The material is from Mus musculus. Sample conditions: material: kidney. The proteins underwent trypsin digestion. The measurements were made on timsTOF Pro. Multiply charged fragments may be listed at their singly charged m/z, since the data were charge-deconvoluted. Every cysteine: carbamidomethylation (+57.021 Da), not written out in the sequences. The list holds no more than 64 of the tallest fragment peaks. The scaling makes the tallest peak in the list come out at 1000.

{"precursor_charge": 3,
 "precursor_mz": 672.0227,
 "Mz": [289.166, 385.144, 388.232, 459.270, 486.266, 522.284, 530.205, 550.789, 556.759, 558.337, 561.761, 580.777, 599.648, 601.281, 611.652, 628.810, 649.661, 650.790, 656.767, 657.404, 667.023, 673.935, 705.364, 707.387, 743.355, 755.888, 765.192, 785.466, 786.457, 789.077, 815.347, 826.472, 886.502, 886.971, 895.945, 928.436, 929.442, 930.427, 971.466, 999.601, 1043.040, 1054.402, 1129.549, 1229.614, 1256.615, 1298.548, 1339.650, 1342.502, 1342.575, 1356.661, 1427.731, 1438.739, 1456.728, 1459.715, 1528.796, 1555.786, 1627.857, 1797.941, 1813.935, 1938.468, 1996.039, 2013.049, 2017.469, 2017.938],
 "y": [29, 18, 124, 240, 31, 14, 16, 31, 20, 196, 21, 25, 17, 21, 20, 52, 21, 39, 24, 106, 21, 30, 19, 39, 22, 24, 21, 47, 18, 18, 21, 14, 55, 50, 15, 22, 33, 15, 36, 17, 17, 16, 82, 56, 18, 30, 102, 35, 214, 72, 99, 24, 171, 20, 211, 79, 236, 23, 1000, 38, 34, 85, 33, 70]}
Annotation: 289.166 is y3; 388.232 is y4; 459.270 is y5; 558.337 is y6; 657.404 is y7; 785.466 is y8; 886.502 is y9; 999.601 is y10; 707.387 is y13^2; 1528.796 is y14; 1627.857 is y15; 1813.935 is y16; 486.266 is b4; 1229.614 is b10; 1456.728 is b12; 1555.786 is b13; 755.888 is y14-H2O^2; 1339.650 is b11-H2O; 1438.739 is b12-H2O; 530.205 is internal-DYHN
Possible peptides: {"TVWVDYHNITQVVAVGGR": "99%"}
Monoisotopic mass: 2013.0432 Da; Backbone bonds with an ion: 12 of 17; Organism: Mus musculus; Neutral mass: 2013.046 Da; Stretches of unproven order: T1-V2, Y6-N8, G16-R18